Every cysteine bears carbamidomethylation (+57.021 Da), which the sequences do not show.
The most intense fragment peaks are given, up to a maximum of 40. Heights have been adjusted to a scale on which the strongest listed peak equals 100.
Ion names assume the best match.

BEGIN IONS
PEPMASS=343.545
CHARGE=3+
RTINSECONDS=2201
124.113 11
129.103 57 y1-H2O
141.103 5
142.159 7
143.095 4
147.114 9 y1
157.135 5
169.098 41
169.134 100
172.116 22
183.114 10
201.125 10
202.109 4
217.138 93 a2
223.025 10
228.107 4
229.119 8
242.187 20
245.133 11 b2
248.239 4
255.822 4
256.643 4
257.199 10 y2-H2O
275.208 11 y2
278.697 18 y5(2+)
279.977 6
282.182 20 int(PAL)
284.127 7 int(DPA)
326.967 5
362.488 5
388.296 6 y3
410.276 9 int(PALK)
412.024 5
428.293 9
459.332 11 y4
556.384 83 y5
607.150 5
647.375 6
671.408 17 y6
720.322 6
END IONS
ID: LMIDPALKK
P(correct): 0.99
Calculated monoisotopic mass: 1027.6100 Da; Cleavages seen: 7 of 8; Protein: Histone-lysine N-methyltransferase SETD1B (SETD1B, Q9UPS6); Position in protein: 34-42; Measured neutral mass: 1027.613 Da; Residues the ladder does not order: L1-M2

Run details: The specimen is from Homo sapiens. Protease for the digest: trypsin. Frag. method: HCD.